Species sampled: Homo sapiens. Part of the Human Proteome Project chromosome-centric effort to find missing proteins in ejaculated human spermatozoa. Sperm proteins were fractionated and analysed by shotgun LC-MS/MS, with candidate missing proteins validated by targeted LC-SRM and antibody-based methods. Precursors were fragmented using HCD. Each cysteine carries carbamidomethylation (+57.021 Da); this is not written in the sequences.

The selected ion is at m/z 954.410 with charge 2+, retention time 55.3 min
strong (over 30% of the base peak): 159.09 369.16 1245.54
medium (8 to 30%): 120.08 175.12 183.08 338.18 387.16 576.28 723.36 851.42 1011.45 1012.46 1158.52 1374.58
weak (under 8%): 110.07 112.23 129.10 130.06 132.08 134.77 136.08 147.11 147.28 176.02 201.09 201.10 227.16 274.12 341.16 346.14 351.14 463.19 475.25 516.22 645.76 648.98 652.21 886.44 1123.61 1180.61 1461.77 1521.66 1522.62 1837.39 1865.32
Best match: [Acetyl]-ASWFESFCQFTHYR
How sure: confident, 99%
Modified residues: acetylation on the N-terminus
Formula: C89H114N22O24S
Calculated mass: 1906.8097 Da
Share of listed intensity explained: 75%
Backbone bonds with an ion: 12 of 13
Species: Homo sapiens
Order not fixed by the main ion series: A1-S2
Peak annotations: 110.07: immonium H | 120.08: immonium F | 136.08: immonium Y | 159.09: immonium W | 175.12: y1 | 183.08: b2-H2O | 201.09: b2 | 274.12: internal-SW | 338.18: y2 | 369.16: b3-H2O | 387.16: b3 | 463.19: internal-WFE | 475.25: y3 | 516.22: b4-H2O | 576.28: y4 | 723.36: y5 | 851.42: y6 | 1011.45: y7 | 1158.52: y8 | 1245.54: y9 | 1374.58: y10 | 1521.66: y11